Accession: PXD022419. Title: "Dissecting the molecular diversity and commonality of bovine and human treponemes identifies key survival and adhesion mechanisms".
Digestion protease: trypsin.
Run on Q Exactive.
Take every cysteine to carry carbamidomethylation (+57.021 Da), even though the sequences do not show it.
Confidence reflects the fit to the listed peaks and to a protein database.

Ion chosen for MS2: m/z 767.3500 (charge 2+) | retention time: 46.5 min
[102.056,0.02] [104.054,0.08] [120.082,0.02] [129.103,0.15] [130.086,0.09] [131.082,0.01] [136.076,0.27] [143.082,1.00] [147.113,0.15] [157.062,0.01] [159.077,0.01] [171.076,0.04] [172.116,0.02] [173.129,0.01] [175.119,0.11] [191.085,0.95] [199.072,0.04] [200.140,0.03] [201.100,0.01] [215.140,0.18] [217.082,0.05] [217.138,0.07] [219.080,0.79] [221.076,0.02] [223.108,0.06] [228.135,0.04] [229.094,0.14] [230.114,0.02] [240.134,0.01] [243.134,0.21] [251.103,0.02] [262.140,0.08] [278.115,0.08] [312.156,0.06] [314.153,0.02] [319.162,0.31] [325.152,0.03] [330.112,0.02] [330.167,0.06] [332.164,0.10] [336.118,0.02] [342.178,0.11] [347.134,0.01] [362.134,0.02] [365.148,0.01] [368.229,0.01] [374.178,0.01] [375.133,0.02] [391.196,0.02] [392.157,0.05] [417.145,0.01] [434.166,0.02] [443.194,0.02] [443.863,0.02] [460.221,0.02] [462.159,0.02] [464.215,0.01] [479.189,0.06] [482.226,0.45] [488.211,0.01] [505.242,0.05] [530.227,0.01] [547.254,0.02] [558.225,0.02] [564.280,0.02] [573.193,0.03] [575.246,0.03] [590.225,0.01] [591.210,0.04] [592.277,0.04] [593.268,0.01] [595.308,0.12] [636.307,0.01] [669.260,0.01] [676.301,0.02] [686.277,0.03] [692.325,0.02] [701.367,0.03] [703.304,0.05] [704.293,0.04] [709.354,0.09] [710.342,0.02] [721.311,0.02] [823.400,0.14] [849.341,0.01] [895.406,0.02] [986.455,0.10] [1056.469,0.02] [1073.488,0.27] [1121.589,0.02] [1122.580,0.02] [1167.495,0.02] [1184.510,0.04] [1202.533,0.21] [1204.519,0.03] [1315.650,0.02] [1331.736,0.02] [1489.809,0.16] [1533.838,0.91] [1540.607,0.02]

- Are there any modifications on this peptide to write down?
  No, there is none to report.

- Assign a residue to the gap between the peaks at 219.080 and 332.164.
  The difference is 113.084, which corresponds to leucine or isoleucine (L/I), residue mass 113.084.

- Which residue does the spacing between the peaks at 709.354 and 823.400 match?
  A gap of 114.046 fits asparagine (N), residue mass 114.043.

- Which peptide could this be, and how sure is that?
  SMIESYNNLYGDK
Posterior probability: 99%

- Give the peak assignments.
  102.056 (immonium E), 104.054 (immonium M), 129.103 (y1-18), 130.086 (y1-17), 136.076 (immonium Y), 147.113 (y1), 191.085 (a2), 199.072 (int ES-18), 200.140 (int NL-28), 201.100 (int NN-28), 215.140 (int IE-28), 217.082 (int ES), 219.080 (b2), 223.108 (int SY-28), 228.135 (int NL), 229.094 (int NN), 243.134 (int IE), 251.103 (int SY), 262.140 (y2), 278.115 (int YN), 312.156 (int IES-18), 314.153 (b3-18), 319.162 (y3), 330.167 (int IES), 332.164 (b3), 336.118 (int YGD), 342.178 (int NNL), 347.134 (int SYN-18), 365.148 (int SYN), 374.178 (int MIE), 391.196 (int NLY), 392.157 (int YNN), 443.194 (b4-18), 464.215 (y4-18), 479.189 (int SYNN), 482.226 (y4), 505.242 (int YNNL), 530.227 (b5-18), 595.308 (y5), 692.325 (y6-17), 709.354 (y6), 823.400 (y7), 986.455 (y8), 1056.469 (y9-17), 1073.488 (y9), 1202.533 (y10)

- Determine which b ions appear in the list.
  b2 and b3.

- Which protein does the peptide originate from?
  Peptidase M20 dimerisation domain-containing protein (HMPREF9195_00458, A0AA87TFN8, Treponema medium), residues 358 to 370.